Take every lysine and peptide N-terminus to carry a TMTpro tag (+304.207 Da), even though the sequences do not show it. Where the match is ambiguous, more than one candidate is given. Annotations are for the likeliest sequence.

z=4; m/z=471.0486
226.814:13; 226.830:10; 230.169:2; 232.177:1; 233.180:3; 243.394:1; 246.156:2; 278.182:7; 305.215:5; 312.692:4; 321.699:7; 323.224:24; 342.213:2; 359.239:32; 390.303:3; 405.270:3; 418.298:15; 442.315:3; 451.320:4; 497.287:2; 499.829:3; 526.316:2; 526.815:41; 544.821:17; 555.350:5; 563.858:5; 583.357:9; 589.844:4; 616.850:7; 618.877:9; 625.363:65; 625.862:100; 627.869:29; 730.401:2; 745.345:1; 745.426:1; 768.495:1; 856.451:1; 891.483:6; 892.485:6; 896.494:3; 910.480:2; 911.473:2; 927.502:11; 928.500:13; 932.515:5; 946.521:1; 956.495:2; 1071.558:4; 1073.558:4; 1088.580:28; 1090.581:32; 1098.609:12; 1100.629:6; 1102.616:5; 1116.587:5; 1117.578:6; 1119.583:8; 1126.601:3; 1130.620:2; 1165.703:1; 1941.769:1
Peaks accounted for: 451.32 [y1], 442.32 [y2++], 499.83 [y3++], 563.86 [y4++], 418.30 [b1], 278.18 [b2++], 321.70 [b3++], 312.69 [b3-H2O++], 390.30 [a1], 305.22 [intact tag]
Candidate: LHSLQDKK
Probability correct: 90%
Could also be: none close
Modified residues: only the fixed ones | Formula: C66[13C]21H148N16[15N]6O22 | Calculated mass: 1880.1665 Da | Mass error: -0.6 ppm | Intensity explained: 9% | Backbone bonds with an ion: 7 of 7 | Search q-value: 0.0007 | Protein match: tRNA(Ile)-lysidine synthase (tilS, Q6MLS8)

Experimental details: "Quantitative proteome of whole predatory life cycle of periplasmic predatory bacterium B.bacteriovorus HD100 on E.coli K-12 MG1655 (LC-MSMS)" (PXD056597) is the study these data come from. Derived from Bdellovibrio bacteriovorus HD100. Cleaved with trypsin. Instrument used: Orbitrap Fusion Lumos.